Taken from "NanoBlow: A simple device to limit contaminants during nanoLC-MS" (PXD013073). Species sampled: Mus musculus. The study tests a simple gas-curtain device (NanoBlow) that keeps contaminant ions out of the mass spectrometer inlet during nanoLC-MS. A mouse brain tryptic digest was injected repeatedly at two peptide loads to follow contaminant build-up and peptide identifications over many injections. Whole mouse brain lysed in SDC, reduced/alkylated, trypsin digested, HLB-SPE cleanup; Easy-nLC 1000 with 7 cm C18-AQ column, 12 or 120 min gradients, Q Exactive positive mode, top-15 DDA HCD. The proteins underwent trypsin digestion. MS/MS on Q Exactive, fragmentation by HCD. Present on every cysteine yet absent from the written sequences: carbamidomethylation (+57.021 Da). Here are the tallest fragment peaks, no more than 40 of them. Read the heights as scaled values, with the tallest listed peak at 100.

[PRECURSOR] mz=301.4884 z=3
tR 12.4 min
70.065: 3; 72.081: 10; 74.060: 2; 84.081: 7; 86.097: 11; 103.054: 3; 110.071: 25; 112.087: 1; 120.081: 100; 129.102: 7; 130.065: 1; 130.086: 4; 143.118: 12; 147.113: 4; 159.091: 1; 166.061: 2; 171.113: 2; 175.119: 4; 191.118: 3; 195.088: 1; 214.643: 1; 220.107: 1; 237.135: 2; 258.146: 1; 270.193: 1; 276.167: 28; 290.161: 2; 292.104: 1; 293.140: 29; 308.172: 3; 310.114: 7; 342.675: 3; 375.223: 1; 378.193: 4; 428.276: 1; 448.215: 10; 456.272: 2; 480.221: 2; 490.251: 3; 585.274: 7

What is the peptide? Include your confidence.
FAVHGDTR (confidence 0.99)

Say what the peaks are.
[(175.119, "y1"), (276.167, "y2"), (448.215, "y4"), (585.274, "y5"), (293.140, "y5^2"), (342.675, "y6^2"), (378.193, "y7^2"), (191.118, "a2"), (143.118, "AV-CO internal"), (171.113, "AV internal"), (195.088, "HG internal"), (237.135, "VH internal"), (308.172, "AVH internal"), (310.114, "HGD internal"), (72.081, "imm V"), (74.060, "imm T"), (110.071, "imm H"), (112.087, "imm R-NH3"), (120.081, "imm F")]

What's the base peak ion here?
It is imm F at m/z 120.081: the immonium ion of phenylalanine.

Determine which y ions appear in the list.
y1, y2, y4, y5, y6 and y7.

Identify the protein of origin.
Tubulin polymerization-promoting protein (Tppp, Q7TQD2), residues 57 to 64.

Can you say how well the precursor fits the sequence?
Theoretical m/z 301.4875; mass error +3.0 ppm.